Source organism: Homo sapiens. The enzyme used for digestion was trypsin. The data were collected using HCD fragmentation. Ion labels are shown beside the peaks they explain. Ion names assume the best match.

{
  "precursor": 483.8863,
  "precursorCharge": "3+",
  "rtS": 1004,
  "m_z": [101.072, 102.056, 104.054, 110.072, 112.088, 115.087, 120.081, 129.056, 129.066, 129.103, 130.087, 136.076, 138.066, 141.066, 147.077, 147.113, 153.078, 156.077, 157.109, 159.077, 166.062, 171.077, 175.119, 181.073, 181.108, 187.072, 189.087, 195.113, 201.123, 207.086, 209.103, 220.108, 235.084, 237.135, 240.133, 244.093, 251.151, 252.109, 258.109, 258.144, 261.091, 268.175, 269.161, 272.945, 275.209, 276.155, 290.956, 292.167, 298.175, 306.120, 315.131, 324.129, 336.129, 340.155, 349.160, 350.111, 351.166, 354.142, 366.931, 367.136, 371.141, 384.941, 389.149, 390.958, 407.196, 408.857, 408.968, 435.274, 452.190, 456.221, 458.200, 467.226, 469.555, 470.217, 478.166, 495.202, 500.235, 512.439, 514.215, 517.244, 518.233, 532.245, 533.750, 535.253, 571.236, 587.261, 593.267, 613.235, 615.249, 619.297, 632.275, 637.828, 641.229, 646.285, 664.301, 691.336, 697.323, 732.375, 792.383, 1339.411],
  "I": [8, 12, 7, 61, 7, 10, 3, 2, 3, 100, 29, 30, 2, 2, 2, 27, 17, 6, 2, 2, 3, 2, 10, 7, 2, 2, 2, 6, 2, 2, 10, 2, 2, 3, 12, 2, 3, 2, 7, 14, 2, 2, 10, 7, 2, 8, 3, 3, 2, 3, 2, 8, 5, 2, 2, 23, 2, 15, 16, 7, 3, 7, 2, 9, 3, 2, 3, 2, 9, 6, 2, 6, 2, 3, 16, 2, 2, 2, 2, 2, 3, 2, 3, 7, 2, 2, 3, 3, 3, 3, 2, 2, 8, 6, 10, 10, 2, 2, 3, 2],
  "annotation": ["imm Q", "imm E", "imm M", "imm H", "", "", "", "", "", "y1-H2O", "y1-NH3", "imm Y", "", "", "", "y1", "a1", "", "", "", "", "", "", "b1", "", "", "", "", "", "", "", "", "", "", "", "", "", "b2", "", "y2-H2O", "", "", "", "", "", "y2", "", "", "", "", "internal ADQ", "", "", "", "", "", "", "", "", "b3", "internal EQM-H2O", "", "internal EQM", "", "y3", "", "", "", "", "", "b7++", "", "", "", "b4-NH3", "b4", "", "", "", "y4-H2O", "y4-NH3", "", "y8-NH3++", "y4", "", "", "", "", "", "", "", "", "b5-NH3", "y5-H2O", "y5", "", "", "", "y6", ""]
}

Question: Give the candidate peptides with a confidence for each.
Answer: [Carbamyl]-HADQYKEQMEK (very strong, 99%)

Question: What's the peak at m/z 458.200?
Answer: Peak m/z 458.200 -> b7++: the first 7 residues (HADQYKE), charge 2+.

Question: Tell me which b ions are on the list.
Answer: b1, b2, b3, b4 and b7.

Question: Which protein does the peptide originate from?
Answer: Myosin-10 (MYH10, P35580), residues 1864 to 1874.